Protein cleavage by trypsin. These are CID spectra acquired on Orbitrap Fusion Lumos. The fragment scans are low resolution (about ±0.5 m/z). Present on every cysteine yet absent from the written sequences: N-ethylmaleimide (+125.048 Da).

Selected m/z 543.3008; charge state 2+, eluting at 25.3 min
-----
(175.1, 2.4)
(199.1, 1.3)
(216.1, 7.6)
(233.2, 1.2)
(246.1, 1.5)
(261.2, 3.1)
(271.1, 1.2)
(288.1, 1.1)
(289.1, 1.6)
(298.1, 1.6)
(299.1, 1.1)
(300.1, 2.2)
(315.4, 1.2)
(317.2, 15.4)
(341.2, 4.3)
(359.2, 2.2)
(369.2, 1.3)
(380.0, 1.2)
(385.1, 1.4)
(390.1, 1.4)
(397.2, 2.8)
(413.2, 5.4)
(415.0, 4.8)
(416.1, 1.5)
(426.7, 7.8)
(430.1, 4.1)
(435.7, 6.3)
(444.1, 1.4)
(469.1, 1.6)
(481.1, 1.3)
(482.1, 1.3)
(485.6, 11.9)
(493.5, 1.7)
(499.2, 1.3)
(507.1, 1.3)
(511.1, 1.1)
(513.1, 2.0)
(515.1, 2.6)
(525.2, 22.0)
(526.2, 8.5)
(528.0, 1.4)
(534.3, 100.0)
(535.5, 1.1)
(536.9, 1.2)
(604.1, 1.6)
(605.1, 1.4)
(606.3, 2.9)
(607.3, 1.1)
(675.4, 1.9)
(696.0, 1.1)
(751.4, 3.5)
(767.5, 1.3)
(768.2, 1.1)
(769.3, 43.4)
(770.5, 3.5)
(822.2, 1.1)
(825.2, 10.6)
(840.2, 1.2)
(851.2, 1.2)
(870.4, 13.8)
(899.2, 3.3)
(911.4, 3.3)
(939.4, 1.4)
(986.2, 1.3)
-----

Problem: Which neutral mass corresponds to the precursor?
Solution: 1084.587 Da [(m/z − 1.00728) × 2].

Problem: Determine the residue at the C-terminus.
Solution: It is arginine (R).

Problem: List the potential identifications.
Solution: TNTPELIAAR
Estimated probability: 99%

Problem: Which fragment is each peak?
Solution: 175.1 [y1], 430.1 [y4], 870.4 [y8], 435.7 [y8^2+], 216.1 [b2], 911.4 [b9], 413.2 [y4-NH3], 426.7 [y8-H2O^2+], 397.2 [b4-NH3], 525.2 [b5-H2O], 515.1 [a5], 317.2 [y3 or b3], 769.3 [y7 or b7], 534.3 [parent-H2O^2+], 526.2 [b5-H2O iso1]

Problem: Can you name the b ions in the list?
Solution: b2 and b9.